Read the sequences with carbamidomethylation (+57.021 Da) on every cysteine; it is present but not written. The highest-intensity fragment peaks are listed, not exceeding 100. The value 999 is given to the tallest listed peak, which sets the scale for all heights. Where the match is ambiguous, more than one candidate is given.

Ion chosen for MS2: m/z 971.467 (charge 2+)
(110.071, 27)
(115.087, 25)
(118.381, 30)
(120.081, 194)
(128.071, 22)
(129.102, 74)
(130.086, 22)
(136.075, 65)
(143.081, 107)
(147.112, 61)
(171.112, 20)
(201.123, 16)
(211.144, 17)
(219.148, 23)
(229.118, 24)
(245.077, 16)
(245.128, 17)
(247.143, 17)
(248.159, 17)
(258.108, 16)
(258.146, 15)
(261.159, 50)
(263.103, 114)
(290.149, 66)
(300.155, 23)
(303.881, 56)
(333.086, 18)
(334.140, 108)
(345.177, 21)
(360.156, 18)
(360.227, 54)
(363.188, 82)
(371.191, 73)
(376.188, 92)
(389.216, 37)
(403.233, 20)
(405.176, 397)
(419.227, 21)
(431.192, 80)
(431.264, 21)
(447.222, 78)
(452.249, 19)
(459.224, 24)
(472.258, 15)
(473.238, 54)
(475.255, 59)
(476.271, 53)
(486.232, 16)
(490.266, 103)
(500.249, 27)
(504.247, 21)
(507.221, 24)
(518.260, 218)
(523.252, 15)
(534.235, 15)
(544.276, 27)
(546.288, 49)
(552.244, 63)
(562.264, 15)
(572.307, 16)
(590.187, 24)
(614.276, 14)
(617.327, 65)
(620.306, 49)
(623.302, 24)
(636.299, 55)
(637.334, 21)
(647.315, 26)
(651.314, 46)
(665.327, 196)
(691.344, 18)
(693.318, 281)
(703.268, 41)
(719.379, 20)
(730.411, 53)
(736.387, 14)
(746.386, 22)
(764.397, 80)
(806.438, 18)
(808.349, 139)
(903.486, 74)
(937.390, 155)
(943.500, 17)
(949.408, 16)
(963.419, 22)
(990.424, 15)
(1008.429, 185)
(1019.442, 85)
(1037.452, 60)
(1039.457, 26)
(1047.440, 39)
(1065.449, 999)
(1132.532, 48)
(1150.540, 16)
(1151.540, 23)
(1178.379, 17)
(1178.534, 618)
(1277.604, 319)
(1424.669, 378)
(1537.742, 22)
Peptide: AAFDIFVLGAEDGCIS[+27.9949]TK - 75%; else AAFDIFVLGAEDGCIST[+27.9949]K - 15%
The site of the modification is ambiguous.
Taxon: Homo sapiens; Observed mass: 1940.919 Da
Peak assignments (best match): 1065.45: y10; 1178.53: y11; 405.18: b4; 1424.67: y13; 1277.60: y12; 693.32: y6; 518.26: b5; 665.33: b6; 120.08: Imm-F; 1008.43: y9; 937.39: y8; 808.35: y7; 263.10: int(FD); 334.14: int(AFD); 143.08: b2; 490.27: a5; 376.19: int(FDI); 363.19: y3; 764.40: b7; 447.22: int(AFDI); 129.10: y1-H2O; 371.19: int(LGAE); 290.15: b3; 147.11: y1; 475.26: int(DIFV); 636.30: y5; 360.23: int(IFV); 476.27: y4; 261.16: int(IF); 1047.44: y10-H2O; 500.25: b5-H2O; 647.32: b6-H2O; 115.09: a2; 229.12: int(DI); 219.15: int(FV-CO); 1537.74: y14; 746.39: b7-H2O; 130.09: y1-NH3; 345.18: y3-H2O; 637.33: a6; 171.11: int(LG); 333.09: int(DGC); 247.14: int(FV); 248.16: y2; 201.12: int(DI-CO); 258.11: int(GAE); 245.08: int(ED); 990.42: y9-H2O; 523.25: int(FDIF)

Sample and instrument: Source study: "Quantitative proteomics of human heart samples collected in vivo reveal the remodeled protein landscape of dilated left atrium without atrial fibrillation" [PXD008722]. Sample species: Homo sapiens. Sample conditions: material: right atrium biopsy; clinical group: mitral valve regurgitation; fraction: 1. Digestion: trypsin. Note that the data were acquired on Q Exactive with HCD fragmentation.